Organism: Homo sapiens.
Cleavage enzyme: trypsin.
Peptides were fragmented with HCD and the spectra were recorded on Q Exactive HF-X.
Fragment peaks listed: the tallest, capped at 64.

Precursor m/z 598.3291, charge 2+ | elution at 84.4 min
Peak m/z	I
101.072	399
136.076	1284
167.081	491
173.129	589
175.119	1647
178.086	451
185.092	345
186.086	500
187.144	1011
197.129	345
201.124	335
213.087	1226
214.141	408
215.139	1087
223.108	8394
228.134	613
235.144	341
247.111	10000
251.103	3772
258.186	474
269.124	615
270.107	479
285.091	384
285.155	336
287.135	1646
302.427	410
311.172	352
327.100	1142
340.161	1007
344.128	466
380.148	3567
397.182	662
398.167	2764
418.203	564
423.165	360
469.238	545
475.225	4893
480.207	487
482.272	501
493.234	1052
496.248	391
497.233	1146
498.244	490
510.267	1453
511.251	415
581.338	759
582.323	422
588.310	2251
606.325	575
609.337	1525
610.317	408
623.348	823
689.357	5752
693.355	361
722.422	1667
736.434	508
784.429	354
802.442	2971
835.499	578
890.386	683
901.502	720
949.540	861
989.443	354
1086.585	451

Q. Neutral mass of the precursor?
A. M = (m/z − 1.00728) × 2 = 1194.644 Da.

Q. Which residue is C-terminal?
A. Methionine, M.

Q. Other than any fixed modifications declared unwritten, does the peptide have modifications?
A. None.

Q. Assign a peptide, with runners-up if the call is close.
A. VPNQGIIINPM [99%]

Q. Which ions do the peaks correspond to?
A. {"247.111": "y2+", "197.129": "b2+", "311.172": "b3+", "496.248": "b5+", "609.337": "b6+", "722.422": "b7+", "835.499": "b8+", "949.540": "b9+", "344.128": "y3-NH3+", "581.338": "a6+", "101.072": "imm. Q"}

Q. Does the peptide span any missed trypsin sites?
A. None present.

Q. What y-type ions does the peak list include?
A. y2.